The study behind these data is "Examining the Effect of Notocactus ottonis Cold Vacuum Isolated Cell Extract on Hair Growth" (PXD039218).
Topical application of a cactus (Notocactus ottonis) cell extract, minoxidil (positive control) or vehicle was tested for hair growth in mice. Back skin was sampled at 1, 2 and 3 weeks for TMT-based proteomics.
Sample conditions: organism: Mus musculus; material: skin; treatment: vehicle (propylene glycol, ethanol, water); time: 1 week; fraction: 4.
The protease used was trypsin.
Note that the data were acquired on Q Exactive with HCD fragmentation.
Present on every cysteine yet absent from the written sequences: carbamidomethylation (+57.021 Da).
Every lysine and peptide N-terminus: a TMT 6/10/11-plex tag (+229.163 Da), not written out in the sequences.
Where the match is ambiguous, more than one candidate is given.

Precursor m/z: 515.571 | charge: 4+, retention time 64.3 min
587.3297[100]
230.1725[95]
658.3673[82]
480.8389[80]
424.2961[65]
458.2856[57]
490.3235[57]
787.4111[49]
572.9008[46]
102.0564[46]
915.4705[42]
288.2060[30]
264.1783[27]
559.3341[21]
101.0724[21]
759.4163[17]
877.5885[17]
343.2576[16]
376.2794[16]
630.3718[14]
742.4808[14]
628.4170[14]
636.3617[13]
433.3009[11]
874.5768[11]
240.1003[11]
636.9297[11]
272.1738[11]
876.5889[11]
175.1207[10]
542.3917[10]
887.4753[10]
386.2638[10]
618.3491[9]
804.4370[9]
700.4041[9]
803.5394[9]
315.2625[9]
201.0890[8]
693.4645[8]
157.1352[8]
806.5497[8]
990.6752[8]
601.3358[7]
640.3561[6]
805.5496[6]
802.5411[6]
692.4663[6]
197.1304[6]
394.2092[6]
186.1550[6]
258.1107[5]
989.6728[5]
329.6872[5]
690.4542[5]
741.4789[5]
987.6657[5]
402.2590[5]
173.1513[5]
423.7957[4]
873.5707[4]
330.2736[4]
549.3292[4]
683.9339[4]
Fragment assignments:
376.2794 y1 +K
433.3009 y2 +G
490.3235 y3 +G
424.2961 y4²⁺ +K
480.8389 y5²⁺ +L
572.9008 y7²⁺ +LA
636.9297 y8²⁺ +Q
343.2576 b1 +L
458.2856 b2 +D
587.3297 b3 +E
658.3673 b4 +A
787.4111 b5 +E
915.4705 b6 +Q
628.4170 y8-NH3²⁺
640.3561 b4-H2O
315.2625 a1
559.3341 a3
630.3718 a4
759.4163 a5
887.4753 a6
201.0890 EA internal
240.1003 EQ-H2O internal
258.1107 EQ internal
542.3917 ALK internal
101.0724 immonium Q
102.0564 immonium E
230.1725 cleaved tag
Top hit: LDEAEQLALKGGK
Confidence: 50%
Could also be: LDEAEQIALKGGK - 50%
Mass alone cannot separate the I and L versions.
Observed mass: 2058.255 Da